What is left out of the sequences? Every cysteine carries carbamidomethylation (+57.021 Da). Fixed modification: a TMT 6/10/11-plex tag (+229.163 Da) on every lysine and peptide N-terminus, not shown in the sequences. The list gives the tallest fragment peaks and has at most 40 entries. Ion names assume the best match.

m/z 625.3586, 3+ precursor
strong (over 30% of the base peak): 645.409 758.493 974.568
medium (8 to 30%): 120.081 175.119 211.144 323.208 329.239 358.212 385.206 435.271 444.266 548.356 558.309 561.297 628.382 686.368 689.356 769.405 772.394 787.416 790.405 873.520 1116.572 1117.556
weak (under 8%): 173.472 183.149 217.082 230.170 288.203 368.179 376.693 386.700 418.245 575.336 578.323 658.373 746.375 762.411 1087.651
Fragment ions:
- y1 +R, 175.119
- y2 +L, 288.203
- y3 +F, 435.271
- y4 +L, 548.356
- y5 +P, 645.409
- y5^2, 323.208
- y6 +I, 758.493
- y7 +D, 873.520
- y8 +T, 974.568
- y9 +L, 1087.651
- b1 +V, 329.239
- b2 +D, 444.266
- b3 +N, 558.309
- b4 +Q, 686.368
- b5 +T, 787.416
- b8 +LTD, 1116.572
- y3-NH3, 418.245
- y5-NH3, 628.382
- b5-H2O, 769.405
- a4, 658.373
- IP-CO internal, 183.149
- IP internal, 211.144
- TD internal, 217.082
- PLF internal, 358.212
- imm(F), 120.081
- intact tag, 230.170
Proposed peptide: VDNQTLTDIPLFLR
Assignment confidence: 99%
Competing matches: n/a
Molecular formula: C82[13C]4H141N20[15N]O25; Error: +1.5 ppm; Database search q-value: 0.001

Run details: Source species: Thermochaetoides thermophila. Conditions of this sample: strain: CGMCC 3.17990; material: mycelium; medium: CCM medium; time: 3 days growth; temperature: 30, 50 and 55 °C mixed in one TMT set; fraction: 1. Digestion enzyme: trypsin. How were the spectra acquired? On Q Exactive Plus, using HCD.